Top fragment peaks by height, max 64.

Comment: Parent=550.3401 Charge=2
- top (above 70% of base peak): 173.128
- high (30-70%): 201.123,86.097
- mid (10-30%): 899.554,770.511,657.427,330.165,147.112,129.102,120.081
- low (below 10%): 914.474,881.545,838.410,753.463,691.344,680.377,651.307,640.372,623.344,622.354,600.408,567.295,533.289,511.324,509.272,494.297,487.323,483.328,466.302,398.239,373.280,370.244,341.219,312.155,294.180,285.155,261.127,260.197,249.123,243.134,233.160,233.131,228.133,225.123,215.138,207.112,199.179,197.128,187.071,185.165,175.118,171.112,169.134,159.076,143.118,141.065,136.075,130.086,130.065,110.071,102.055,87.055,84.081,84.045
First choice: SLELGLNLLK - 0.99
Molecular formula: C50H90N12O15; Error: +0.7 ppm; Explained intensity: 77%; Cleavages seen: 8 of 9
Peak assignments:
ion	m/z
imm(E-H2O)	84.045
imm(K-NH3)	84.081
imm(L/I)	86.097
imm(N)	87.055
imm(E)	102.055
y1-H2O	129.102
y1-NH3	130.086
int LG-CO	143.118
y1	147.112
int LG	171.112
a2	173.128
b2	201.123
int LE-CO	215.138
int LE-H2O	225.123
int LN	228.133
int LE	243.134
y2	260.197
int GLN	285.155
b3-H2O	312.155
b3	330.165
int LNL	341.219
y3	373.280
int LGLN	398.239
y4	487.323
y5	600.408
y6	657.427
y7	770.511
y8-H2O	881.545
y8	899.554

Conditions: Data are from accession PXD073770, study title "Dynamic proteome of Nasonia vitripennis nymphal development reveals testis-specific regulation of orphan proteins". The specimen is from Nasonia vitripennis. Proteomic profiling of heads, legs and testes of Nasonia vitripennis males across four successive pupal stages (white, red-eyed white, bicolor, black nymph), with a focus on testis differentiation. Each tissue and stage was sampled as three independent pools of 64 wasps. enzyme=trypsin. Recorded on Q Exactive HF.